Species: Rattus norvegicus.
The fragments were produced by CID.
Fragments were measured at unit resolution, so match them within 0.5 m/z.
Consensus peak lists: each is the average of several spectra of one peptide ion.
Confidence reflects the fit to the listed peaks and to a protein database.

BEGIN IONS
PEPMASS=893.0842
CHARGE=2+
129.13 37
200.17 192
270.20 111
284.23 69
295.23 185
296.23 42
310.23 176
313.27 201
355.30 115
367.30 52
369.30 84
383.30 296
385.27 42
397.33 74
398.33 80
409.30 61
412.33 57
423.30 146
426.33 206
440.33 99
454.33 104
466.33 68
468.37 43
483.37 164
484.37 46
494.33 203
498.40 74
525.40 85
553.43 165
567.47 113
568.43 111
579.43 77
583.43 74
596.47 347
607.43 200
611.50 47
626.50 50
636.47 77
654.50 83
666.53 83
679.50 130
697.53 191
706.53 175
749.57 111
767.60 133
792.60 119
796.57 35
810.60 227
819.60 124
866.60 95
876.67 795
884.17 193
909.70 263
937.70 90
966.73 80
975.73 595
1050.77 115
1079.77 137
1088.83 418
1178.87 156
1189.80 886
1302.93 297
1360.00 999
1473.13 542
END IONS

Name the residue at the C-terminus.
K, that is, lysine.

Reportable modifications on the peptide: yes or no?
No.

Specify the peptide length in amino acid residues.
It contains 17 residues.

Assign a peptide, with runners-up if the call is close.
AKLLGLTLVGLVLALYK
Est. probability: 99%

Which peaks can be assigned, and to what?
| m/z | ion |
|---|---|
| 310.23 | y_2 |
| 423.30 | y_3 |
| 494.33 | y_4 |
| 607.43 | y_5 |
| 706.53 | y_6 |
| 819.60 | y_7 |
| 876.67 | y_8 |
| 975.73 | y_9 |
| 1088.83 | y_10 |
| 1189.80 | y_11 |
| 1302.93 | y_12 |
| 1360.00 | y_13 |
| 1473.13 | y_14 |
| 200.17 | b_2 |
| 313.27 | b_3 |
| 426.33 | b_4 |
| 483.37 | b_5 |
| 596.47 | b_6 |
| 697.53 | b_7 |
| 810.60 | b_8 |
| 909.70 | b_9 |
| 966.73 | b_10 |
| 1079.77 | b_11 |
| 1178.87 | b_12 |
| 129.13 | y_1-18 |
| 295.23 | b_3-18 |
| 409.30 | b_4-17 |
| 466.33 | b_5-17 |
| 579.43 | b_6-17 |
| 679.50 | b_7-18 |
| 792.60 | b_8-18 |
| 398.33 | a_4 |
| 884.17 | parent-18(2+) |
| 484.37 | b_5 iso1 |

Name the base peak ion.
It is y_13 at m/z 1360.00: the last 13 residues (GLTLVGLVLALYK), charge 1+.